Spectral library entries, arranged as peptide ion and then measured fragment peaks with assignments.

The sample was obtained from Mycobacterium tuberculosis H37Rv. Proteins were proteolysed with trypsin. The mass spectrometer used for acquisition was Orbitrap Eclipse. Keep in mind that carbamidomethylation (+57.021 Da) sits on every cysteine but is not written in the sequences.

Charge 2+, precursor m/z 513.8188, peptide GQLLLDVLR
117.070 Th / 2, 120.081 Th / 2, 129.066 Th / 3, 129.102 Th / 1, 131.049 Th / 6, 131.085 Th / 16, 136.076 Th / 2, 138.248 Th / 1
139.241 Th / 1, 141.069 Th / 3, 144.056 Th / 2, 148.459 Th / 1, 149.072 Th / 1, 152.034 Th / 3, 157.133 Th / 5, 159.080 Th / 100
169.061 Th / 11 <b2-NH3>, 173.130 Th / 2, 175.119 Th / 7 <y1>, 181.668 Th / 6, 185.128 Th / 3, 186.087 Th / 19 <b2>, 199.181 Th / 5, 201.125 Th / 1
247.323 Th / 1, 254.150 Th / 3, 257.058 Th / 32, 257.087 Th / 2, 258.090 Th / 2, 261.982 Th / 2, 271.177 Th / 3 <a3>, 299.173 Th / 11 <b3>
328.188 Th / 2 <internal-LDV>, 356.984 Th / 2, 367.234 Th / 2, 387.274 Th / 9 <y3>, 502.302 Th / 10 <y4>, 615.386 Th / 24 <y5>, 640.317 Th / 2, 728.473 Th / 27 <y6>
841.557 Th / 29 <y7>, 841.720 Th / 2, 842.393 Th / 3, 913.418 Th / 3
Estimated probability: 99%

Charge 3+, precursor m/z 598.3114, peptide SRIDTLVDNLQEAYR
120.081 Th / 13, 129.102 Th / 11, 136.076 Th / 14 <imm Y>, 147.113 Th / 11, 173.129 Th / 11, 175.119 Th / 19 <y1>, 181.654 Th / 18, 200.140 Th / 8
201.123 Th / 9, 212.066 Th / 6, 230.079 Th / 7 <internal-DN>, 272.172 Th / 6, 324.661 Th / 9 <y5-H2O++>, 329.148 Th / 9 <internal-VDN>, 329.698 Th / 12, 338.184 Th / 16 <y2>
369.254 Th / 5, 402.239 Th / 5, 409.219 Th / 30 <y3>, 472.254 Th / 13 <b4>, 486.919 Th / 6, 509.285 Th / 6, 528.283 Th / 7, 538.264 Th / 58 <y4>
541.284 Th / 22, 549.285 Th / 17, 555.285 Th / 7 <b5-H2O>, 564.310 Th / 13 <b10++>, 573.302 Th / 35 <b5>, 579.316 Th / 9, 581.270 Th / 13, 589.798 Th / 7
590.286 Th / 9, 592.636 Th / 6 <p-NH3+++>, 642.361 Th / 6, 649.302 Th / 16 <y5-NH3>, 651.384 Th / 6, 658.392 Th / 13 <a6>, 663.383 Th / 8, 666.322 Th / 89 <y5>
668.374 Th / 7 <b6-H2O>, 676.306 Th / 7, 686.386 Th / 100 <b6>, 734.415 Th / 7, 735.428 Th / 6, 757.455 Th / 10 <a7>, 779.409 Th / 16 <y6>, 785.454 Th / 29 <b7>
790.449 Th / 7, 820.431 Th / 8, 837.475 Th / 14, 893.451 Th / 18 <y7>, 900.480 Th / 37 <b8>, 946.553 Th / 14, 974.421 Th / 9, 987.560 Th / 6
991.452 Th / 15 <y8-NH3>, 994.529 Th / 7, 995.550 Th / 12, 1008.478 Th / 32 <y8>, 1014.522 Th / 44 <b9>, 1091.511 Th / 7, 1107.552 Th / 9 <y9>, 1127.612 Th / 9 <b10>
Estimated probability: 99%

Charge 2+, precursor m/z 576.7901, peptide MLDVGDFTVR
110.071 Th / 8, 120.081 Th / 24 <imm F>, 129.102 Th / 25, 130.086 Th / 11, 136.076 Th / 7, 147.113 Th / 17, 157.061 Th / 8, 172.115 Th / 19
175.119 Th / 20 <y1>, 185.092 Th / 5, 187.108 Th / 6, 191.118 Th / 5, 200.140 Th / 5, 213.088 Th / 6, 217.137 Th / 84 <a2>, 219.114 Th / 5
221.085 Th / 9, 226.118 Th / 6, 229.119 Th / 5 <internal-LD>, 244.130 Th / 5, 245.132 Th / 18 <b2>, 248.186 Th / 24, 254.076 Th / 6, 262.141 Th / 29
285.011 Th / 6, 318.183 Th / 8, 327.131 Th / 13, 355.071 Th / 40, 360.160 Th / 35 <b3>, 361.209 Th / 12, 373.153 Th / 8, 401.147 Th / 15
474.202 Th / 6, 475.245 Th / 22, 478.279 Th / 6, 498.345 Th / 5, 500.220 Th / 16, 508.278 Th / 13, 522.303 Th / 28 <y4>, 530.335 Th / 5
539.766 Th / 16, 549.352 Th / 9, 571.253 Th / 15, 573.268 Th / 6, 579.315 Th / 22, 637.331 Th / 8 <y5>, 644.309 Th / 13, 659.376 Th / 13
678.382 Th / 14, 694.354 Th / 63 <y6>, 718.317 Th / 5, 765.890 Th / 7, 772.451 Th / 7, 791.375 Th / 9, 793.421 Th / 42 <y7>, 801.408 Th / 13
825.449 Th / 11, 890.439 Th / 7 <y8-H2O>, 901.509 Th / 7, 908.448 Th / 100 <y8>, 922.462 Th / 6, 1016.527 Th / 16, 1021.531 Th / 19 <y9>, 1078.521 Th / 21
Estimated probability: 99%

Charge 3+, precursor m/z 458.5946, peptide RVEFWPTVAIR
120.081 Th / 20 <b2-NH3++>, 130.065 Th / 12, 132.081 Th / 5, 136.076 Th / 9, 157.134 Th / 5, 158.092 Th / 6 <y1-NH3>, 159.092 Th / 100 <imm W>, 170.060 Th / 4
171.113 Th / 9 <internal-VA>, 173.129 Th / 4 <internal-TV-CO>, 175.119 Th / 29 <y1>, 181.097 Th / 4 <internal-PT-H2O>, 181.650 Th / 5, 181.671 Th / 6, 183.113 Th / 6 <internal-TV-H2O>, 187.087 Th / 18
199.108 Th / 6 <internal-PT>, 199.181 Th / 9, 201.124 Th / 4 <internal-TV>, 221.085 Th / 4, 262.152 Th / 16, 271.177 Th / 8 <y2-NH3>, 280.167 Th / 4 <internal-PTV-H2O>, 288.203 Th / 4 <y2>
298.177 Th / 4 <internal-PTV>, 315.691 Th / 5, 328.709 Th / 18 <y6++>, 342.213 Th / 5 <y3-NH3>, 345.203 Th / 4, 345.691 Th / 21, 347.676 Th / 4, 357.225 Th / 9 <a3>
359.241 Th / 23 <y3>, 359.686 Th / 4 <b5++>, 368.191 Th / 4 <b3-NH3>, 369.214 Th / 6 <internal-PTVA>, 381.708 Th / 4, 383.158 Th / 6, 385.220 Th / 61 <b3>, 411.153 Th / 6
431.668 Th / 5, 435.709 Th / 5, 488.706 Th / 3, 504.294 Th / 45 <a4>, 515.333 Th / 3, 532.197 Th / 4, 532.289 Th / 96 <b4>, 543.231 Th / 4
545.285 Th / 5, 552.237 Th / 9, 559.357 Th / 47 <y5>, 569.341 Th / 25, 589.314 Th / 4, 599.778 Th / 4, 608.777 Th / 7, 630.376 Th / 4
638.399 Th / 53 <y6-H2O>, 656.409 Th / 80 <y6>, 658.377 Th / 7, 673.345 Th / 5, 689.397 Th / 6, 690.372 Th / 51 <a5>, 718.367 Th / 46 <b5>, 898.449 Th / 5
Estimated probability: 99%